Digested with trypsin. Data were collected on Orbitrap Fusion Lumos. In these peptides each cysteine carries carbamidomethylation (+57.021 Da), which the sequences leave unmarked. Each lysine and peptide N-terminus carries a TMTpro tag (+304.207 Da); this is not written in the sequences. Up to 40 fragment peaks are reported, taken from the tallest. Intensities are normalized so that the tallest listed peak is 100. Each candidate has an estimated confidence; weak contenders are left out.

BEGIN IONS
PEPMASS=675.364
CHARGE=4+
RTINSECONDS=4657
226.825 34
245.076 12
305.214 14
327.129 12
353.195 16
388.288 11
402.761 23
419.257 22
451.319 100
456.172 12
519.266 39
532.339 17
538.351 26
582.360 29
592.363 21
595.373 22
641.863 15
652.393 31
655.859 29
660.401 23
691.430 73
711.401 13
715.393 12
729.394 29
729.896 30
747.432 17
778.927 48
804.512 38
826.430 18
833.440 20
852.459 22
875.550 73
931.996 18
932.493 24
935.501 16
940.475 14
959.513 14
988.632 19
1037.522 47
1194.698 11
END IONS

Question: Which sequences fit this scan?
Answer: NTQGAGIGLGHFVFVDEGGSK
Estimated confidence: 0.99

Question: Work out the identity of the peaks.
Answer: 451.319: y1, 538.351: y2, 595.373: y3, 652.393: y4, 419.257: b1, 833.440: b6, 655.859: b11++, 729.394: b12++, 778.927: b13++, 852.459: b14++, 959.513: b16++, 305.214: whole tag, 729.896: b12++ 13C
Further peaks fit a co-eluting peptide: TVSVLALPNDEMK/3 at m/z 675.72, with 582.360: y2, 592.363: b3, 691.430: b4, 711.401: y3, 804.512: b5, 826.430: y4, 875.550: b6, 940.475: y5, 988.632: b7, 1037.522: y6